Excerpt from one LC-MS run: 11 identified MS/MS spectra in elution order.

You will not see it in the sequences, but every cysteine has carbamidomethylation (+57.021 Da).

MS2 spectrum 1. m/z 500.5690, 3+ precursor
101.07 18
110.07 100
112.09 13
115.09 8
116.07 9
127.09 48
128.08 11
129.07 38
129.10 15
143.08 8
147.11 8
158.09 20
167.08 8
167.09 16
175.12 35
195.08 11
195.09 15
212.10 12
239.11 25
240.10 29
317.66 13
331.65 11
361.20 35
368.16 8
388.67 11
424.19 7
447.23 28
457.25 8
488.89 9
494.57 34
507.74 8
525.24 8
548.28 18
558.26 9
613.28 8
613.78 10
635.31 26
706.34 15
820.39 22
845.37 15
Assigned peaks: y1 (175.12); y4 (447.23); y5 (548.28); y6 (635.31); y7 (706.34); y8 (820.39); y10 2+ (507.74); y11 2+ (558.26); y1-NH3 (158.09); y12-H2O 2+ (613.28); y12-NH3 2+ (613.78); b2-H2O (239.11); b2-NH3 (240.10); b3-NH3 (368.16); b5-H2O (525.24); b6-H2O 2+ (331.65); b7-H2O 2+ (388.67); b8-H2O 2+ (424.19); a1 (101.07); parent-H2O 3+ (494.57); GH-CO internal (167.09); GH internal (195.09); Imm-H (110.07); Imm-R-NH3 (112.09)
Top candidate: QQQTGHNASTGNTR 0.99

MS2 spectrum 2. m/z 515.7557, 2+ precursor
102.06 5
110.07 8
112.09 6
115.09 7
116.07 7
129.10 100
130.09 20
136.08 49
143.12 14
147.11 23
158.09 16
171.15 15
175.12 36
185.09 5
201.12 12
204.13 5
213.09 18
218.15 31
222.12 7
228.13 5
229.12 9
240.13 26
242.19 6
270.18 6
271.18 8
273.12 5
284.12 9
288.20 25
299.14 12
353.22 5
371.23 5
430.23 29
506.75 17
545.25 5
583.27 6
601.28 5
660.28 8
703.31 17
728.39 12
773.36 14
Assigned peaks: y1 (147.11); y2 (218.15); y4 (430.23); y5 (545.25); y6 (660.28); y7 (773.36); b3 (371.23); b5 (601.28); y1-H2O (129.10); y1-NH3 (130.09); y2-NH3 (201.12); b2-H2O (240.13); b3-H2O (353.22); b5-H2O (583.27); a1 (102.06); parent-H2O 2+ (506.75); PDA internal (284.12)
Top candidate: EKIDDPDAK 0.99

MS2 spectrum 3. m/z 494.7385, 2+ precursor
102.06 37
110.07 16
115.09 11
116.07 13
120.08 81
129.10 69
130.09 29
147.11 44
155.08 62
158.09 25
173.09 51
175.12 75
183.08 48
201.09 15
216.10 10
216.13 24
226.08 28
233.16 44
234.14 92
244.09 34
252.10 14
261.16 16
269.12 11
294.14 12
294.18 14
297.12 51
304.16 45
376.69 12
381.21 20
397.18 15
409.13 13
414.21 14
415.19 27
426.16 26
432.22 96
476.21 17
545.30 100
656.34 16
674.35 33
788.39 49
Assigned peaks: y1 (175.12); y2 (304.16); y3 (432.22); y4 (545.30); y5 (674.35); y6 (788.39); b2 (201.09); y1-NH3 (158.09); y3-H2O (414.21); y3-NH3 (415.19); y5-H2O (656.34); b2-H2O (183.08); b3-H2O (297.12); b4-H2O (426.16); a1 (102.06); a2 (173.09); NE-CO internal (216.10); NE-H2O internal (226.08); NE internal (244.09)
Top candidate: EANELQER 0.99

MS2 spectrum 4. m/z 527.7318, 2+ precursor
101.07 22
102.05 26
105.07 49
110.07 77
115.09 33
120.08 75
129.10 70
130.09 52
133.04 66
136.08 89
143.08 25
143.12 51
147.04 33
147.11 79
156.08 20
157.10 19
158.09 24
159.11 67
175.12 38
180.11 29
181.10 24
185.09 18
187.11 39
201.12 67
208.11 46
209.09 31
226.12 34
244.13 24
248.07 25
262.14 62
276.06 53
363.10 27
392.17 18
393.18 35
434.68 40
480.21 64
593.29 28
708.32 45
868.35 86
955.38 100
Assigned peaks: y1 (147.11); y2 (262.14); y3 (393.18); y4 (480.21); y5 (593.29); y6 (708.32); y7 (868.35); y7 2+ (434.68); y8 (955.38); b2 (187.11); y1-H2O (129.10); y1-NH3 (130.09); y2-H2O (244.13); a2 (159.11); SCD internal (363.10); Imm-C(cam) (133.04)
Top candidate: VSCDISMDK 0.99

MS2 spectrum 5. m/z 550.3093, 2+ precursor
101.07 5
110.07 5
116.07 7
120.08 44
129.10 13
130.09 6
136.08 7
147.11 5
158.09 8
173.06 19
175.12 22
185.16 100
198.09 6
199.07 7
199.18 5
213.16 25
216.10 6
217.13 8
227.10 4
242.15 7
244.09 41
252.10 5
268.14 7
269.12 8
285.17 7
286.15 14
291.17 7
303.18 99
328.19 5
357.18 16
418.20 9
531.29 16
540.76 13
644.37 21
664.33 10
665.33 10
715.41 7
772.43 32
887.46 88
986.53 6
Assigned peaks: y1 (175.12); y2 (303.18); y3 (418.20); y4 (531.29); y5 (644.37); y6 (715.41); y7 (772.43); y8 (887.46); y9 (986.53); b2 (213.16); b3 (328.19); y1-NH3 (158.09); y2-H2O (285.17); y2-NH3 (286.15); a2 (185.16); DG internal (173.06); DQ-CO internal (216.10); GAL internal (242.15); DQ internal (244.09); IDQ internal (357.18); Imm-Q (101.07)
Top candidate: LVDGALIDQR 0.99

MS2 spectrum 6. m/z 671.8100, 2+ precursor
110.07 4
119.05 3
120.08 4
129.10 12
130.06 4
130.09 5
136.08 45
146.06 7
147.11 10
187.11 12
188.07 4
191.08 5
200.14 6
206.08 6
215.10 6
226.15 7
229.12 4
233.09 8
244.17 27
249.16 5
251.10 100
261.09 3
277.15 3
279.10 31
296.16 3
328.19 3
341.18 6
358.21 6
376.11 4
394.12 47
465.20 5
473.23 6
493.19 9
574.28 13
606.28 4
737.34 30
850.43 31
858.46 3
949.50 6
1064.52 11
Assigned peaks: y1 (147.11); y2 (244.17); y3 (358.21); y4 (473.23); y5 (574.28); y6 (737.34); y7 (850.43); y8 (949.50); y9 (1064.52); b2 (279.10); b3 (394.12); b4 (493.19); b5 (606.28); y1-H2O (129.10); y1-NH3 (130.09); y2-H2O (226.15); y3-NH3 (341.18); b2-H2O (261.09); b3-H2O (376.11); a2 (251.10); a4 (465.20); DV-CO internal (187.11); DV internal (215.10); LY-CO internal (249.16); LY internal (277.15); DVL internal (328.19); Imm-Y (136.08)
Top candidate: DYDVLYTDNPK 0.99

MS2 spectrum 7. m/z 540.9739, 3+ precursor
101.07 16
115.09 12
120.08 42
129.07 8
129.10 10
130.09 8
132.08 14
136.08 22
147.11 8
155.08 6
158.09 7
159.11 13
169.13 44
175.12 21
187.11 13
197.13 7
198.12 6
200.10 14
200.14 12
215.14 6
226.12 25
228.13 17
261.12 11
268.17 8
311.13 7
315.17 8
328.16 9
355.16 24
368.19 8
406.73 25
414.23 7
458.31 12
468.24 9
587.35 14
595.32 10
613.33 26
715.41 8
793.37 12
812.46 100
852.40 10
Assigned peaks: y1 (175.12); y4 (458.31); y5 (587.35); y6 (715.41); y7 (812.46); y7 2+ (406.73); b2 (187.11); b4 (414.23); b6 (613.33); y1-NH3 (158.09); b3-H2O (268.17); b5-NH3 (468.24); b6-H2O (595.32); a2 (159.11); PV-CO internal (169.13); PV internal (197.13); QP-CO internal (198.12); QA internal (200.10); VQ-CO internal (200.14); QP internal (226.12); VQ internal (228.13); SVQ internal (315.17); QAQ internal (328.16); PQE internal (355.16); Imm-Q (101.07)
Top candidate: VSVQAQPVPQEIVAR 0.99

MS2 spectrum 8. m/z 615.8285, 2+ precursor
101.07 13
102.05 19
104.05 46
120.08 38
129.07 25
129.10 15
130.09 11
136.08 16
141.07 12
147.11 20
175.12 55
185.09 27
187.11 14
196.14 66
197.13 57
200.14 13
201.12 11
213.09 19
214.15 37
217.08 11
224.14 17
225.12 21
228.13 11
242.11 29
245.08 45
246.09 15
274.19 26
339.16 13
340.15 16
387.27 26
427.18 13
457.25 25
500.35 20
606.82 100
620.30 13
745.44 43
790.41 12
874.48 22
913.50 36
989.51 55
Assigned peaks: y1 (175.12); y2 (274.19); y3 (387.27); y4 (500.35); y6 (745.44); y7 (874.48); y8 (989.51); b2-H2O (224.14); b2-NH3 (225.12); b3-H2O (339.16); b3-NH3 (340.15); a1 (101.07); a2 (214.15); parent-H2O 2+ (606.82); NL-CO internal (200.14); DE-CO internal (217.08); NL internal (228.13); DE internal (245.08); MN internal (246.09); Imm-E (102.05); Imm-M (104.05)
Top candidate: QLDEMNLLVR 0.99

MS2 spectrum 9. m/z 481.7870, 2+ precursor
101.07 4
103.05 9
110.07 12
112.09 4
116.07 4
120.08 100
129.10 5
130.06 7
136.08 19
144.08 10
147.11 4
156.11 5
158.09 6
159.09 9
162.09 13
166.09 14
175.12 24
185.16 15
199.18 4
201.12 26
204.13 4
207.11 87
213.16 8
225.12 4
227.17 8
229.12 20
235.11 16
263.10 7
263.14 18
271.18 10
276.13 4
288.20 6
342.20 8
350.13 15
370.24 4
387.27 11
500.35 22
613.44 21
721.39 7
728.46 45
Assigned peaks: y1 (175.12); y2 (288.20); y3 (387.27); y4 (500.35); y5 (613.44); y6 (728.46); b2 (235.11); b3 (350.13); y1-NH3 (158.09); y2-NH3 (271.18); y3-NH3 (370.24); a2 (207.11); LV-CO internal (185.16); LL-CO internal (199.18); DL-CO internal (201.12); LV internal (213.16); LL internal (227.17); DL internal (229.12); FD internal (263.10); DLL internal (342.20); Imm-R-NH3 (112.09); Imm-F (120.08)
Top candidate: SFDLLVLR 0.99

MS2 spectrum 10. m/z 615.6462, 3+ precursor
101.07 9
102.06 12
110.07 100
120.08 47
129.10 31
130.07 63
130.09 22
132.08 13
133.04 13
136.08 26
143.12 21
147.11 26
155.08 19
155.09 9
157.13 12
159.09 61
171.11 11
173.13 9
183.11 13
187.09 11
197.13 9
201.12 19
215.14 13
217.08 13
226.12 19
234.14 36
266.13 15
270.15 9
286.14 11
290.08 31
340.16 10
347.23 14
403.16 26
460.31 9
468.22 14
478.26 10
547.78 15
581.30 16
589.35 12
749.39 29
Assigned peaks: y1 (147.11); y2 (234.14); y3 (347.23); y4 (460.31); y5 (589.35); y6 (749.39); b3 (340.16); b4 (468.22); b5 (581.30); y1-H2O (129.10); y1-NH3 (130.09); IS-CO internal (173.13); IS-H2O internal (183.11); IS internal (201.12); TD internal (217.08); HQ internal (266.13); CE internal (290.08); WTD internal (403.16); Imm-Q (101.07); Imm-E (102.06); Imm-H (110.07); Imm-C(cam) (133.04); Imm-W (159.09)
Top candidate: TTHQLWTDLCELISK 0.99

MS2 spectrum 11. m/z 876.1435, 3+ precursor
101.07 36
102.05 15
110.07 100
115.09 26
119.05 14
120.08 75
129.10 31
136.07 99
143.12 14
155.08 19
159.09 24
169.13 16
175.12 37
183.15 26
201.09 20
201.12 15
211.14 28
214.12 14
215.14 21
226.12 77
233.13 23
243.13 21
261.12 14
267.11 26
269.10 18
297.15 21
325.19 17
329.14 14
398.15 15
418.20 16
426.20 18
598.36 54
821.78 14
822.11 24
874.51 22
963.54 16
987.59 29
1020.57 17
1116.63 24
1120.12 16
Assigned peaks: y1 (175.12); y5 (598.36); y7 (874.51); y8 (987.59); y9 (1116.63); y22 3+ (821.78); b2 (261.12); a2 (233.13); PQA internal (297.15); PLN internal (325.19); QAE internal (329.14); MHE internal (398.15); PQAE internal (426.20); Imm-Q (101.07); Imm-E (102.05); Imm-H (110.07); Imm-Y (136.07); y22 3+ isotope (822.11)
Top candidate: YPQAELVSALGIMHELYIPLNVR 0.90

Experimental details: Sample source (organism): Brugia malayi. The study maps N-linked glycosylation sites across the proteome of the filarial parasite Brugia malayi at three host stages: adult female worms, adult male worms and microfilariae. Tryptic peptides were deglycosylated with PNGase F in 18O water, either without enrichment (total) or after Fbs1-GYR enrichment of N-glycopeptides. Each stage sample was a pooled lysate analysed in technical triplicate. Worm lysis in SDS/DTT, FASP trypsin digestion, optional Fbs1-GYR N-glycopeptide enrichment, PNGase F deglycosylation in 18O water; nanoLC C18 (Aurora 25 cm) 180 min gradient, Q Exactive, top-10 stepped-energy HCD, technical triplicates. Sample conditions: material: microfilariae; time: microfilariae; treatment: PNGase F deglycosylation in 18O water; extract: total tryptic peptides (no enrichment). The protease here was trypsin. Data were collected with HCD fragmentation on Q Exactive.